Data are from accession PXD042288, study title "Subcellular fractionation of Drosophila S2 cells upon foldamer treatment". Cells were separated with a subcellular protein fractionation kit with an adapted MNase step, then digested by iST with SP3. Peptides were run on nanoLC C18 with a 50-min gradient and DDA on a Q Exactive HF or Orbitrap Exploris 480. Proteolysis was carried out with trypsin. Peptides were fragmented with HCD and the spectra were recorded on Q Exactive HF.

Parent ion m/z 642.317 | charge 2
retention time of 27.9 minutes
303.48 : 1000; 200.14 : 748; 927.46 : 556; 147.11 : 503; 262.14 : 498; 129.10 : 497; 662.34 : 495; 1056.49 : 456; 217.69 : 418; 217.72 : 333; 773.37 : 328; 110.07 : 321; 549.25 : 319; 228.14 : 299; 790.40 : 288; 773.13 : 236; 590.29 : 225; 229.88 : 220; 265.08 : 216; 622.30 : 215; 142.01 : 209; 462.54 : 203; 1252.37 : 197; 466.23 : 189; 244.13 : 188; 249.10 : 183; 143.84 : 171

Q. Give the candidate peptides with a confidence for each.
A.
1) NLEHQLGTEDK, probability 99%

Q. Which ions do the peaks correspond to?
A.
* 200.14 = a2+
* 927.46 = y8+
* 147.11 = y1+
* 262.14 = y2+
* 129.10 = y1-H2O+
* 662.34 = y6+
* 1056.49 = y9+
* 773.37 = y7-NH3+
* 110.07 = imm(H)
* 549.25 = y5+
* 228.14 = b2+
* 790.40 = y7+
* 622.30 = b5+
* 244.13 = y2-H2O+

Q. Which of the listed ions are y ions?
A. y1, y2, y5, y6, y7, y8 and y9.

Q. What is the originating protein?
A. RH02355p (CG31037, Q6NNE1), residues 1528 to 1538 (other genes whose proteins hold it: 1).

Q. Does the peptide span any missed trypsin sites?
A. No site was missed.

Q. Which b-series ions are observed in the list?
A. b2 and b5.